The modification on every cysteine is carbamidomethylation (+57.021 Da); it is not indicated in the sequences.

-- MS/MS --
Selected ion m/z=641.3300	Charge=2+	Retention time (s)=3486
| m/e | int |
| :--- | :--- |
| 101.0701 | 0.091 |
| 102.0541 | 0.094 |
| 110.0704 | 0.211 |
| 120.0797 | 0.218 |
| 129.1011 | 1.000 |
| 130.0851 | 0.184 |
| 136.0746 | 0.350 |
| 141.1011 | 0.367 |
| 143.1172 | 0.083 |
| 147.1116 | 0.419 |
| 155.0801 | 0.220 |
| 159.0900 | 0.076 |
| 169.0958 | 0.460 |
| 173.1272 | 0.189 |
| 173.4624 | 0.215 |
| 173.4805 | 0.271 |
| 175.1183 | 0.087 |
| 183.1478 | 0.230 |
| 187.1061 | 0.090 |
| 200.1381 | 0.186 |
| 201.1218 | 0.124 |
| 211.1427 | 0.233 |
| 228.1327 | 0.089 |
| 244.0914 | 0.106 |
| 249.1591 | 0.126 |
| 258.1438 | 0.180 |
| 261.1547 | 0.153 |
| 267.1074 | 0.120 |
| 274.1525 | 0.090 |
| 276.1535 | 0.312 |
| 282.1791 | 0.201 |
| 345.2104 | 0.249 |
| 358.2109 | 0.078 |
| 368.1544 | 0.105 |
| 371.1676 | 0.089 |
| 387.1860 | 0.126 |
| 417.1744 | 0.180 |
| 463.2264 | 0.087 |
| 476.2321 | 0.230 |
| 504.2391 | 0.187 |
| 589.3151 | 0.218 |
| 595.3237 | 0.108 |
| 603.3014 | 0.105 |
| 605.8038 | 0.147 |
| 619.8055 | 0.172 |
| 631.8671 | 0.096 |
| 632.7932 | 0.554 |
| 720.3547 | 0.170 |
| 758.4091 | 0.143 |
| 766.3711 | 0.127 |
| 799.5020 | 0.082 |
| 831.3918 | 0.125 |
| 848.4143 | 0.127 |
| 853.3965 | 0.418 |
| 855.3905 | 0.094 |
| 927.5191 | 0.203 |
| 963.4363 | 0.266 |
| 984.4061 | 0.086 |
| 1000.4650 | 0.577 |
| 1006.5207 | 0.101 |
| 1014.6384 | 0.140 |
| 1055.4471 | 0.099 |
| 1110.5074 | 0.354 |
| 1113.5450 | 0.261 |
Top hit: APLFSYVNENK
Est. probability: 99%
Modifications: none | Formula: C59H88N14O18 | Monoisotopic mass: 1280.6401 Da | Precursor mass error: +4.2 ppm | Explained intensity: 42% | Bond coverage: 9 of 10 | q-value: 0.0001 | Protein's organism: Labeo rohita | Neutral mass: 1280.645 Da | Order not fixed by the main ion series: N8-E9
Peak annotations:
m/z 102.0541: immonium E
m/z 120.0797: immonium F
m/z 129.1011: y1-H2O
m/z 130.0851: y1-NH3
m/z 136.0746: immonium Y
m/z 141.1011: a2
m/z 147.1116: y1
m/z 169.0958: b2
m/z 261.1547: y2
m/z 282.1791: b3
m/z 358.2109: int(PLF)
m/z 504.2391: y4
m/z 603.3014: y5
m/z 605.8038: y10(2+)
m/z 766.3711: y6
m/z 853.3965: y7
m/z 1000.4650: y8
m/z 1113.5450: y9

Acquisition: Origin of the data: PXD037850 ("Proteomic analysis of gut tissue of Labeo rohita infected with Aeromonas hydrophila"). The sample was obtained from Labeo rohita. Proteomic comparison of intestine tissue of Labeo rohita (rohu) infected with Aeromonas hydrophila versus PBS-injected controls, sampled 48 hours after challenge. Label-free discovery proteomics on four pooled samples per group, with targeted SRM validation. The sample: material: intestine tissue; treatment: vehicle (PBS injection); time: 48 hours post infection. Protein cleavage by trypsin. Recorded with HCD fragmentation (instrument: Orbitrap Fusion).